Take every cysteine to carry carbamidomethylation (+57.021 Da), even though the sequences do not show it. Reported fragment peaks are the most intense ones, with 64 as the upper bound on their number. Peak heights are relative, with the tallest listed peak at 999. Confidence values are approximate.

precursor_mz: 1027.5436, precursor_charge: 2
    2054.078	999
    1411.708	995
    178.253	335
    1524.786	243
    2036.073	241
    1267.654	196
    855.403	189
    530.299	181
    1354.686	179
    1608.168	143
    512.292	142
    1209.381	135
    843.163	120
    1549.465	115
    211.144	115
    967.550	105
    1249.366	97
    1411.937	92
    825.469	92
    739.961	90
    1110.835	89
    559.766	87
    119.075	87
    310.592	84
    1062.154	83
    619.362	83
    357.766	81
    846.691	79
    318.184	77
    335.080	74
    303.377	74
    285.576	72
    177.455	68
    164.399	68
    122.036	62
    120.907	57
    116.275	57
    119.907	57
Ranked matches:
1. LPFTALGSGQDAALAVLEDR[+10.0083] - 90%
PTMs: a heavy SILAC label on R20 | Formula: C84[13C]6H146N20[15N]4O30 | Mass error: +0.3 ppm | Intensity explained: 53% | Backbone bonds with an ion: 7 of 19 | Observed mass: 2053.073 Da | Residues the ladder does not order: L1-P2, F3-A5, G9-D11, L14-R20
Annotated peaks:
b2	211.144
b5-H2O	512.292
b5	530.299
y7	825.469
y9	967.550
y12	1267.654
y13	1354.686
y14	1411.708
y15	1524.786
p	2054.078

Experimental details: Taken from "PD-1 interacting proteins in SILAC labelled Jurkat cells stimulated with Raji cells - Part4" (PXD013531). This one is from Homo sapiens. Experimental condition: strain: Jurkat T cells with heavy-labelled Raji B cells; material: PD-1-OST affinity-purified complexes from cell lysate; extract: Strep-Tactin affinity purification. Peptides were generated by digestion with trypsin. Spectra were acquired on Orbitrap Fusion Lumos. Fragment m/z values are singly charged equivalents where a charge could be assigned, and as recorded otherwise.